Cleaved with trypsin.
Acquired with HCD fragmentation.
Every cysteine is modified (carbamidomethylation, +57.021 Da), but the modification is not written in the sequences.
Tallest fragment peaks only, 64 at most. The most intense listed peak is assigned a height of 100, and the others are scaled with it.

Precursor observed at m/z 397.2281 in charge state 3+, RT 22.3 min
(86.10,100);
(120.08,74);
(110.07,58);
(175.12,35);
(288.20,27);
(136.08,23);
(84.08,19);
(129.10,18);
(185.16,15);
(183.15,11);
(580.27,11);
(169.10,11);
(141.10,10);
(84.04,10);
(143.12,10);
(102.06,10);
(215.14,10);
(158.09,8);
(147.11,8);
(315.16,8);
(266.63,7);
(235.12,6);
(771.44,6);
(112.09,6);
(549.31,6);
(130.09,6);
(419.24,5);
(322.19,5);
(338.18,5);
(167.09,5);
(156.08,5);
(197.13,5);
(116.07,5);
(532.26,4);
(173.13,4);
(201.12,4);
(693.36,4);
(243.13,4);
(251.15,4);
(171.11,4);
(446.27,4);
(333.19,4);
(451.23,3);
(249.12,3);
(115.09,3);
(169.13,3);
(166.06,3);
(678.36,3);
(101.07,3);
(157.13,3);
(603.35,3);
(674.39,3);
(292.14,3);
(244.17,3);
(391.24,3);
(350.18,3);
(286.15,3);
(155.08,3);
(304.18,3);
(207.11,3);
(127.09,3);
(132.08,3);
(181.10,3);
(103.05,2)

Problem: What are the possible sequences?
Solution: {"PAIHPATVDLR": "high, 99%"}

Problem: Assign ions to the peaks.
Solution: 86.10 -> immonium L/I, 110.07 -> immonium H, 175.12 -> y1, 288.20 -> y2, 169.10 -> b2, 141.10 -> a2, 158.09 -> y1-NH3, 235.12 -> int. HP, 771.44 -> y7, 112.09 -> immonium R-NH3, 419.24 -> b4, 322.19 -> int. AIH, 173.13 -> int. TV-CO, 201.12 -> int. TV, 251.15 -> int. IH, 603.35 -> y5, 674.39 -> y6, 391.24 -> a4

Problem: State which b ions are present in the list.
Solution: b2 and b4.

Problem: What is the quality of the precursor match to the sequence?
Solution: Against the calculated m/z of 397.2278, the error is +0.8 ppm.